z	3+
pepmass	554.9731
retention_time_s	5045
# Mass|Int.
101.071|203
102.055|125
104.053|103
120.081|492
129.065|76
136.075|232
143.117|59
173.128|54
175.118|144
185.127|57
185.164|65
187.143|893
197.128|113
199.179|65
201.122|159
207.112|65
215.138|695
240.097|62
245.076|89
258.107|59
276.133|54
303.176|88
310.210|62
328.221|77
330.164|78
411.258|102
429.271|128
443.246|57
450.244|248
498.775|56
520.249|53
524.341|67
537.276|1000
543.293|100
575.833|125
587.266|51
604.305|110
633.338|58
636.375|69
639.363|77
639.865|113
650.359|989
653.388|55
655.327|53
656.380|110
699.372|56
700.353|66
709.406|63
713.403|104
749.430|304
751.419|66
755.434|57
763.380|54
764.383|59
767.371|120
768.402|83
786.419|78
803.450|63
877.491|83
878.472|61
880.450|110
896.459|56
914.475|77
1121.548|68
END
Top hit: TLLTLDEQVLSFQR
How sure: confident, 99%
Modifications: none
Calculated monoisotopic mass: 1661.8988 Da
Intensity explained: 74%
Bond coverage: 11 of 13
Measured neutral mass: 1661.897 Da
Residues the ladder does not order: T1-L2, D6-E7
Fragment ions: imm. Q 101.071, imm. E 102.055, imm. F 120.081, internal LS-28 173.128, y1 175.118, a2 187.143, b2-18 197.128, internal LS 201.122, b2 215.138, internal EQ-18 240.097, internal DE 245.076, internal EQ 258.107, internal FQ 276.133, y2 303.176, b3-18 310.210, b3 328.221, internal TLD 330.164, b4-18 411.258, b4 429.271, internal LTLD 443.246, y3 450.244, y4-17 520.249, b5-18 524.341, y4 537.276, y5-17 633.338, b6-18 639.363, y5 650.359, y6 749.430, b7-18 768.402, b7 786.419, y7 877.491, b8-18 896.459, b8 914.475, y9 1121.548

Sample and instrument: Origin (species): Homo sapiens. The sample: extract: whole proteome; method: triplex SILAC (light/medium/heavy), basic reversed-phase fractionation, Q Exactive; silac mix: light lenalidomide 1 uM, medium lenalidomide 10 uM, heavy DMSO; fraction: 16. Protein cleavage by trypsin. Peptides were fragmented with HCD.